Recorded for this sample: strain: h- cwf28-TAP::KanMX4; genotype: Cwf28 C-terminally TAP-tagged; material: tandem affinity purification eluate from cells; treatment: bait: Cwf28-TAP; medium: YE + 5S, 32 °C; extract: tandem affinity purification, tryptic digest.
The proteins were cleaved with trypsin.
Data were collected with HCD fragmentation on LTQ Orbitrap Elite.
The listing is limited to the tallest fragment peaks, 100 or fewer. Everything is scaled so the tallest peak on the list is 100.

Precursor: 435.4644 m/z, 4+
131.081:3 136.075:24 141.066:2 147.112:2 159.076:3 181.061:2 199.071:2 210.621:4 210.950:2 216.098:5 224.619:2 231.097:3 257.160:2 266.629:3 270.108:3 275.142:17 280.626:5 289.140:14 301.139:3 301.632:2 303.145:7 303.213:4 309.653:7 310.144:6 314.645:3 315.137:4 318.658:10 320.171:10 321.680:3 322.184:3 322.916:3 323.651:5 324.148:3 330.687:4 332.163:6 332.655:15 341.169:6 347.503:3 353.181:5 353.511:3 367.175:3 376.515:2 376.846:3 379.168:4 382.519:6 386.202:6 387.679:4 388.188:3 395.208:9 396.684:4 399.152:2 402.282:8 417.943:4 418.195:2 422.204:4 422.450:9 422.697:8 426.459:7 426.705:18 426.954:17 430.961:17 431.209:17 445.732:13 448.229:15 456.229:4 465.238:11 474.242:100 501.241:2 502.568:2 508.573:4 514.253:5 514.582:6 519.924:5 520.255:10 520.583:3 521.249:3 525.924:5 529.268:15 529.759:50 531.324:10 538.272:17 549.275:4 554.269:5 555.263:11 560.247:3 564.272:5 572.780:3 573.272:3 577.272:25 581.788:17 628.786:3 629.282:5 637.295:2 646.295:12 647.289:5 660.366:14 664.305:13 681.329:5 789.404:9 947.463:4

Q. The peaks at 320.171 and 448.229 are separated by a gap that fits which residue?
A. The gap equals 128.058 and corresponds to glutamine (Q), which has a residue mass of 128.059.

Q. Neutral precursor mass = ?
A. Mass (neutral) 1737.828 Da, computed as (m/z − 1.00728) × 4.

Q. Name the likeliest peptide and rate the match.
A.
1. YRQESQGTEEEVRK, 99%

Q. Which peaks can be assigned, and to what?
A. 474.24 y8 2+ | 529.76 y9-NH3 2+ | 577.27 b4 | 136.08 imm Y | 430.96 p-H2O 4+ | 538.27 y9 2+ | 581.79 y10 2+ | 431.21 y11 3+ | 448.23 b3 | 332.66 b5 2+ | 529.27 y9-H2O 2+ | 289.14 b4 2+ | 660.37 y5 | 445.73 y7 2+ | 664.31 b5 | 646.30 b5-H2O | 465.24 y8-H2O 2+ | 320.17 b2 | 531.32 y4 | 395.21 y6 2+ | 789.40 y6 | 402.28 y3 | 303.15 b2-NH3 | 386.20 y6-H2O 2+ | 525.92 y13 3+ | 323.65 b5-H2O 2+ | 216.10 int(SQ) | 280.63 b4-NH3 2+ | 387.68 b6-H2O 2+ | 396.68 b6 2+ | 330.69 y5 2+ | 549.28 a4 | 303.21 y2 | 572.78 y10-H2O 2+ | 321.68 y5-H2O 2+ | 159.08 int(GT) | 573.27 y10-NH3 2+ | 560.25 b4-NH3 | 131.08 int(GT-CO) | 231.10 int(TE) | 141.07 int(GT-H2O) | 257.16 y4-H2O 2+ | 501.24 int(RQES) | 224.62 b3 2+ | 147.11 y1